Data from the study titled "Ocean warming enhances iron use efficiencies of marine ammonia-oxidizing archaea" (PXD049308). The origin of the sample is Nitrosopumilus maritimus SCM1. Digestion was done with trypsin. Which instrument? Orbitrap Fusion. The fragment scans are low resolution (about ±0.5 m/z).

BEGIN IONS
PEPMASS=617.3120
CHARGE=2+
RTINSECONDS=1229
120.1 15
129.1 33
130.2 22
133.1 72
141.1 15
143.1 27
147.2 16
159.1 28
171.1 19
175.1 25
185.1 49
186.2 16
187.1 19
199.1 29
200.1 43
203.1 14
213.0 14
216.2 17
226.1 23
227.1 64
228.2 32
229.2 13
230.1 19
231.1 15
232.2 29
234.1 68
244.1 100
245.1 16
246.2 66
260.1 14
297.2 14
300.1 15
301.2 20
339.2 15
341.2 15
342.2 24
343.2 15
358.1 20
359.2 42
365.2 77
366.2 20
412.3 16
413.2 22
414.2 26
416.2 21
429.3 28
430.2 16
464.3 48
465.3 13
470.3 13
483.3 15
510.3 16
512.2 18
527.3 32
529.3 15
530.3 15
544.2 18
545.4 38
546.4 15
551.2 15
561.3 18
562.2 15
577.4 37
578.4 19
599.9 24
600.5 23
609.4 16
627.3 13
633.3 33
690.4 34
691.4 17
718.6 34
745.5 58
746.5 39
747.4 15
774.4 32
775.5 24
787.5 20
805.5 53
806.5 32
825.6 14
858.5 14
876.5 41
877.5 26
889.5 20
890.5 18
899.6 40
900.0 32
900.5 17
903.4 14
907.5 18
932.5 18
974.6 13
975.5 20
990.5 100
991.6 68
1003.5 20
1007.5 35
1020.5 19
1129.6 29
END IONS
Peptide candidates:
#1 DQNADLIVMSK - 99%
Formula: C51H88N14O19S
Theoretical neutral mass: 1232.6071 Da
Mass error: +1.9 ppm
Share of listed intensity explained: 37%
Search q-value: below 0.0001
Taxon: Nitrosopumilus maritimus
Neutral mass: 1232.609 Da
Order not fixed by the main ion series: D1-Q2
Fragment matches:
129.1 → y1-H2O
147.2 → y1
216.2 → a2 or y2-H2O
226.1 → b2-H2O
227.1 → b2-NH3
234.1 → y2
244.1 → b2
358.1 → b3
365.2 → y3
366.2 → y3 iso1
412.3 → b4-NH3
429.3 → b4
464.3 → y4
465.3 → y4 iso1
544.2 → b5
577.4 → y5
578.4 → y5 iso1
690.4 → y6
691.4 → y6 iso1
787.5 → y7-H2O
805.5 → y7
806.5 → y7 iso1
858.5 → y8-H2O
876.5 → y8
877.5 → y8 iso1
990.5 → y9
991.6 → y9 iso1